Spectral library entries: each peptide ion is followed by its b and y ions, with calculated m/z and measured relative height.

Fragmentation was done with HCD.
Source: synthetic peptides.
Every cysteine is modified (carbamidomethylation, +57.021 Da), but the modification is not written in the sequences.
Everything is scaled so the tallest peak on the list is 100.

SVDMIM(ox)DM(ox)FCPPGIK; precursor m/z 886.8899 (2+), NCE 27
(147.113 | 9) y1
(187.108 | 6) b2
(260.197 | 4) y2
(302.135 | 51) b3
(317.218 | 7) y3
(414.271 | 12) y4
(433.175 | 23) b4
(511.324 | 100) y5
(546.259 | 5) b5
(614.264 | 10) y10²⁺
(670.806 | 14) y11²⁺
(671.354 | 20) y6
(736.326 | 5) y12²⁺
(818.423 | 13) y7
(965.458 | 12) y8
(1080.485 | 30) y9
(1227.521 | 49) y10
(1340.605 | 18) y11
(1586.672 | 6) y13

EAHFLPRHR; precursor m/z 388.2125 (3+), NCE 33
(156.593 | 1) y2²⁺
(175.119 | 70) y1
(283.169 | 19) y4²⁺
(312.178 | 13) y2
(338.146 | 6) b3
(339.712 | 26) y5²⁺
(413.246 | 100) y6²⁺
(481.775 | 28) y7²⁺
(517.294 | 14) y8²⁺
(565.332 | 13) y4
(678.416 | 3) y5
(825.484 | 3) y6

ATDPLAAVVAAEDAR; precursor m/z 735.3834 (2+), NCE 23
(173.092 | 4) b2
(175.119 | 2) y1
(246.156 | 9) y2
(288.119 | 8) b3
(361.183 | 5) y3
(385.172 | 8) b4
(490.226 | 10) y4
(498.256 | 14) b5
(561.263 | 27) y5
(569.293 | 44) b6
(591.828 | 100) y12²⁺
(632.300 | 42) y6
(640.330 | 35) b7
(649.341 | 18) y13²⁺
(731.368 | 60) y7
(739.398 | 34) b8
(830.437 | 43) y8
(838.467 | 15) b9
(901.474 | 55) y9
(909.504 | 8) b10
(972.511 | 27) y10
(980.541 | 3) b11
(1085.595 | 5) y11
(1182.648 | 13) y12
(1297.675 | 4) y13

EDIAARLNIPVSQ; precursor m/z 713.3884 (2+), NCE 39
(147.076 | 70) y1
(234.108 | 100) y2
(245.077 | 18) b2
(333.177 | 4) y3
(358.161 | 7) b3
(429.198 | 4) b4
(430.230 | 34) y4
(500.235 | 3) b5
(543.314 | 1) y5
(656.336 | 12) b6
(769.420 | 4) b7
(883.463 | 45) b8
(926.542 | 2) y8
(996.547 | 20) b9
(997.579 | 13) y9
(1068.616 | 7) y10
(1093.600 | 4) b10
(1192.668 | 6) b11
(1279.700 | 2) b12

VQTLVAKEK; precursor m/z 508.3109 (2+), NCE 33
(147.113 | 29) y1
(228.134 | 38) b2
(276.155 | 8) y2
(329.182 | 15) b3
(404.250 | 13) y3
(458.777 | 7) y8²⁺
(475.287 | 27) y4
(541.334 | 3) b5
(574.356 | 25) y5
(687.440 | 25) y6
(788.488 | 100) y7
(869.509 | 4) b8
(916.546 | 8) y8

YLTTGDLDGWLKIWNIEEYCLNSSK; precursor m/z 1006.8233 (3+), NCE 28
(147.113 | 6) y1
(234.145 | 6) y2
(277.155 | 100) b2
(321.177 | 28) y3
(378.202 | 28) b3
(435.220 | 33) y4
(548.304 | 17) y5
(651.298 | 6) b6
(708.334 | 33) y6
(871.398 | 50) y7
(892.438 | 28) y14²⁺
(948.980 | 11) y15²⁺
(1000.440 | 44) y8
(1070.530 | 33) y17²⁺
(1122.510 | 11) b10
(1128.044 | 22) y18²⁺
(1129.483 | 100) y9
(1184.586 | 33) y19²⁺
(1235.594 | 11) b11
(1242.099 | 17) y20²⁺
(1242.567 | 50) y10
(1270.610 | 39) y21²⁺
(1321.134 | 44) y22²⁺
(1356.610 | 56) y11
(1363.689 | 17) b12
(1371.658 | 78) y23²⁺
(1476.773 | 11) b13
(1542.689 | 56) y12
(1655.773 | 22) y13
(1896.952 | 6) y15